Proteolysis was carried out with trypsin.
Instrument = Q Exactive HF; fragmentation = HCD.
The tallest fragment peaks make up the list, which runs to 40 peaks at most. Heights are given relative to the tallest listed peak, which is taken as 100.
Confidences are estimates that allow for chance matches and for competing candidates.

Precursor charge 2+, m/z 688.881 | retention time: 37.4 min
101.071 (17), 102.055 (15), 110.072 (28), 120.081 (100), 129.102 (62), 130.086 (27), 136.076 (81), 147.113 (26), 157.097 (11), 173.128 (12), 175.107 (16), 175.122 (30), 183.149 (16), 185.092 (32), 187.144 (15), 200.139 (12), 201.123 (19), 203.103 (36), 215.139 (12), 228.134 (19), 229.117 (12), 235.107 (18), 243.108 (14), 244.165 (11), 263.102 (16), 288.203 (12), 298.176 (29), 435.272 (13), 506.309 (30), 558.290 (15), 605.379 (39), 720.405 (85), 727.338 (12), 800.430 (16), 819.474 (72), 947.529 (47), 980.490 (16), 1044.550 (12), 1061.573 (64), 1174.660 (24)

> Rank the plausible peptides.
TTLNQVDVAFLR (0.99)

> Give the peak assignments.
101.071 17 imm. Q
102.055 15 ?
110.072 28 ?
120.081 100 imm. F
129.102 62 ?
130.086 27 ?
136.076 81 ?
147.113 26 ?
157.097 11 ?
173.128 12 ?
175.107 16 a2
175.122 30 y1
183.149 16 ?
185.092 32 b2-H2O
187.144 15 int TL-CO
200.139 12 int LN-CO
201.123 19 ?
203.103 36 b2
215.139 12 int TL
228.134 19 int LN
229.117 12 ?
235.107 18 ?
243.108 14 int NQ
244.165 11 ?
263.102 16 ?
288.203 12 y2
298.176 29 b3-H2O
435.272 13 y3
506.309 30 y4
558.290 15 b5
605.379 39 y5
720.405 85 y6
727.338 12 ?
800.430 16 ?
819.474 72 y7
947.529 47 y8
980.490 16 ?
1044.550 12 y9-NH3
1061.573 64 y9
1174.660 24 y10